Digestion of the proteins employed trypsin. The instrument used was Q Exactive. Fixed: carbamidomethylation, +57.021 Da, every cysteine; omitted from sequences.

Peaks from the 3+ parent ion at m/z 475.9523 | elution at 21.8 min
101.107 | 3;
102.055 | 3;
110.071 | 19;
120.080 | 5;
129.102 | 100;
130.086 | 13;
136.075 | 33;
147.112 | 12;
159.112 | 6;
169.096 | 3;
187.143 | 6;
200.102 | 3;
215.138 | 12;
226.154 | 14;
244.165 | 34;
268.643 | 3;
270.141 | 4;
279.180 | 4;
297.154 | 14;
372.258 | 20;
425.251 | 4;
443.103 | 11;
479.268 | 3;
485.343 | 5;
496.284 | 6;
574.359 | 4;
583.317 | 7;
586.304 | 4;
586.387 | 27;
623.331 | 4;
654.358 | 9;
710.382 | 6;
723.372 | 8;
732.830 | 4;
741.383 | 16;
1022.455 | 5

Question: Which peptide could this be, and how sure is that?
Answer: KPAQASASVTIKPK
How sure: 0.99
Other possibilities: none

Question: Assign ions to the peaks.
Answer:
147.112 → y1
244.165 → y2
372.258 → y3
485.343 → y4
586.387 → y5
226.154 → b2
425.251 → b4
496.284 → b5
583.317 → b6
654.358 → b7
741.383 → b8
129.102 → y1-H2O
130.086 → y1-NH3
279.180 → b3-H2O
723.372 → b8-H2O
101.107 → a1
169.096 → PA internal
187.143 → TI-CO internal
200.102 → AQ internal
215.138 → TI internal
297.154 → PAQ internal